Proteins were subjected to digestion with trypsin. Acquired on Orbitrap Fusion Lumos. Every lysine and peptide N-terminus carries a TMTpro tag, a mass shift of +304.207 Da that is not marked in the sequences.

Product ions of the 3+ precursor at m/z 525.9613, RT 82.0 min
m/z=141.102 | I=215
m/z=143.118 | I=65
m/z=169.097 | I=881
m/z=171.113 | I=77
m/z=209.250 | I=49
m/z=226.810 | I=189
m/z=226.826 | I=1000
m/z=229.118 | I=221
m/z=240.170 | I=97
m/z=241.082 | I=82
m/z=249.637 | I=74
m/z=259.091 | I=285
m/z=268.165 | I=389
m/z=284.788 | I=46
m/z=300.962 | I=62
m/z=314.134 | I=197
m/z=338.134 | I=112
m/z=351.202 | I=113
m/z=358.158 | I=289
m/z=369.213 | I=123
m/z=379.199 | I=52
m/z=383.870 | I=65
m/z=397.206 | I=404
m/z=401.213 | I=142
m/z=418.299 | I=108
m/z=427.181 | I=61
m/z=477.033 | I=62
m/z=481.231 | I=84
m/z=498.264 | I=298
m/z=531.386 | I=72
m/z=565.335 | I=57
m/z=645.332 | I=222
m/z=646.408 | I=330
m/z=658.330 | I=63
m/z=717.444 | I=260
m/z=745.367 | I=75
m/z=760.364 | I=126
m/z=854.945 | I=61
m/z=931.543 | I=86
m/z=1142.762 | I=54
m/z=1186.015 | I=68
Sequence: ILDAVDFPPER - 0.99
Modifications: only the fixed ones | Calculated monoisotopic mass: 1574.8629 Da | Precursor error: -0.5 ppm | Share of listed intensity explained: 23% | Bonds covered: 8 of 10 | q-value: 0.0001 | Neutral mass: 1574.862 Da
Assigned peaks: 249.637 (y4²⁺), 401.213 (y3), 418.299 (b1), 498.264 (y4), 531.386 (b2), 645.332 (y5), 646.408 (b3), 717.444 (b4), 760.364 (y6), 931.543 (b6)